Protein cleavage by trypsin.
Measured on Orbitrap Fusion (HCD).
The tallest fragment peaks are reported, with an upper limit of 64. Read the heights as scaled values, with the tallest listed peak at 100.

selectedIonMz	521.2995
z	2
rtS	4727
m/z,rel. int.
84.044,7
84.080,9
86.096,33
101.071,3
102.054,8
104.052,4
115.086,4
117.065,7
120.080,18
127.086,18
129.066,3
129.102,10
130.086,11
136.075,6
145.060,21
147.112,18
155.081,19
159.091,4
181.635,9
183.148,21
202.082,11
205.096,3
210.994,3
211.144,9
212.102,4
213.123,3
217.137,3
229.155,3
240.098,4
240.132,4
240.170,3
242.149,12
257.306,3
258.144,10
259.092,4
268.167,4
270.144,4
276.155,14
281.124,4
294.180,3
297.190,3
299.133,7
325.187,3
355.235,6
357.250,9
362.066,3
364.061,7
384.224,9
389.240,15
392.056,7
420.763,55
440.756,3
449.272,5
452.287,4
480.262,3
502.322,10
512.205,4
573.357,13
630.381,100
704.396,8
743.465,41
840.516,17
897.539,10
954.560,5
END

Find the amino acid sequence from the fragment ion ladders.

The precursor m/z of 521.2995 at charge 2+ translates to a neutral mass of 1040.584 Da.

Start at 19.018 (water plus a proton) and follow the y series from the C-terminus:
y1 147.112: +128.094 = K
y2 276.155: +129.043 = E
y3 389.240: +113.085 = L/I
y4 502.322: +113.082 = L/I
y5 573.357: +71.035 = A
y6 630.381: +57.024 = G
y7 743.465: +113.084 = L/I
y8 840.516: +97.051 = P
y9 897.539: +57.023 = G
y10 954.560: +57.021 = G
From the final y ion to the whole peptide (MH+): 87.03 = S

b-ion ladder, read starting at the N-terminus, from a single proton (1.007):
b2 145.060: +144.053 = possibly G + S (order not shown)
b3 202.082: +57.022 = G
b4 299.133: +97.051 = P

Match: SGGPLGALLEK, calculated mass 1040.587 Da. The masses do not tell L from I, so that choice is not read from the ladders.

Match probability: 0.99
Matched peaks: 147.112 y1, 276.155 y2, 389.240 y3, 502.322 y4, 573.357 y5, 630.381 y6, 743.465 y7, 840.516 y8, 420.763 y8(2+), 897.539 y9, 449.272 y9(2+), 954.560 y10, 145.060 b2, 202.082 b3, 299.133 b4, 129.102 y1-H2O, 130.086 y1-NH3, 258.144 y2-H2O, 440.756 y9-NH3(2+), 281.124 b4-H2O, 117.065 a2, 101.071 int(GA-CO), 127.086 int(GP-CO), 129.066 int(GA), 155.081 int(GP), 183.148 int(PL-CO), 211.144 int(PL), 212.102 int(GGP), 242.149 int(LGA), 268.167 int(GPL), 325.187 int(GGPL), 355.235 int(LGAL), 452.287 int(PLGAL), 84.044 imm(E-H2O), 84.080 imm(K-NH3), 86.096 imm(L/I), 102.054 imm(E)